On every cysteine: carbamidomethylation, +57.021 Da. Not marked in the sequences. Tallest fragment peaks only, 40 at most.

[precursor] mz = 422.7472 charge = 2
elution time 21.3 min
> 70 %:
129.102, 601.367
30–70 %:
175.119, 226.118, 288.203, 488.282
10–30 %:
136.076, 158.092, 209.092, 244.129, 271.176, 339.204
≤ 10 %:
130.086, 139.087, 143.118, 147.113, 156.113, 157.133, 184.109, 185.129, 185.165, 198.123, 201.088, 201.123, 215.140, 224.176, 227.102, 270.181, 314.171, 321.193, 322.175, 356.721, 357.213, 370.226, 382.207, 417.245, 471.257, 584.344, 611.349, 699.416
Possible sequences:
  DKLAELR (prob. 99%)
Modifications: none
Elemental formula: C36H65N11O12
Calculated mass: 843.4814 Da
Backbone bonds with an ion: 5 of 6
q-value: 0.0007
Protein match: Hypoxia up-regulated protein 1 (Hyou1, Q9JKR6)
Position in protein: 796-802
Species: Mus musculus
Neutral mass: 843.480 Da
Order not shown by the fragments: D1-K2
Matched peaks: 601.37 (y5), 488.28 (y4), 288.20 (y2), 226.12 (b2-H2O), 175.12 (y1), 271.18 (y2-NH3), 244.13 (b2), 339.20 (b3-H2O), 158.09 (y1-NH3), 357.21 (b3), 314.17 (int(LAE)), 417.25 (y3), 185.13 (int(LA)), 201.09 (int(AE)), 227.10 (b2-NH3), 471.26 (y4-NH3), 584.34 (y5-NH3), 356.72 (y6-NH3^2), 157.13 (int(LA-CO))

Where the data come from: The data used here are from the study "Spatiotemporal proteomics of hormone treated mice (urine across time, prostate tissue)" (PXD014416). The sample under study is from Mus musculus. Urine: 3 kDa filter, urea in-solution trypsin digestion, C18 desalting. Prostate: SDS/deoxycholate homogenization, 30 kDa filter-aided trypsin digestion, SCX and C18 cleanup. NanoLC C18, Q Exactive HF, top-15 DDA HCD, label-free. Recorded for this sample: material: prostate; treatment: untreated; time: 8 weeks. Protein digestion was performed with trypsin. Precursors were fragmented using HCD.